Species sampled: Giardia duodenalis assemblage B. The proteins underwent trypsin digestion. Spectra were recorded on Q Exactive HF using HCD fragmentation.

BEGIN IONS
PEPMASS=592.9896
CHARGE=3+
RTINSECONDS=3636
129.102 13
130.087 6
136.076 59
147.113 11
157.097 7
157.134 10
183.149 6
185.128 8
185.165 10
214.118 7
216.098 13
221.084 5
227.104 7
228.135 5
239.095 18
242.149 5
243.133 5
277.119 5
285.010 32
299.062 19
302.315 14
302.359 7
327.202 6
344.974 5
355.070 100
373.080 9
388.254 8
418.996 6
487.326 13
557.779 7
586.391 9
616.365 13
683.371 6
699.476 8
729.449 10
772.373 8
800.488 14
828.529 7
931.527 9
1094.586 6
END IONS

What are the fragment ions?
y1 = 147.11, y3 = 388.25, y4 = 487.33, y5 = 616.37, y6 = 729.45, y7 = 800.49, y8 = 931.53, y9 = 1094.59, b2 = 216.10, b7 = 683.37, y1-18 = 129.10, y1-17 = 130.09, imm(Y) = 136.08

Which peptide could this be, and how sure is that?
TNVGTPLYMAIEVLQK (prob. 0.99)

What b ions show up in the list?
b2 and b7.

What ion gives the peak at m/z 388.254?
Assignment for m/z 388.254: y3, i.e. the last 3 residues (LQK), charge 1+.

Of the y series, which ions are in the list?
y1, y3, y4, y5, y6, y7, y8 and y9.

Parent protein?
non-specific serine/threonine protein kinase (QR46_3720, A0A132NQK2), residues 197 to 212.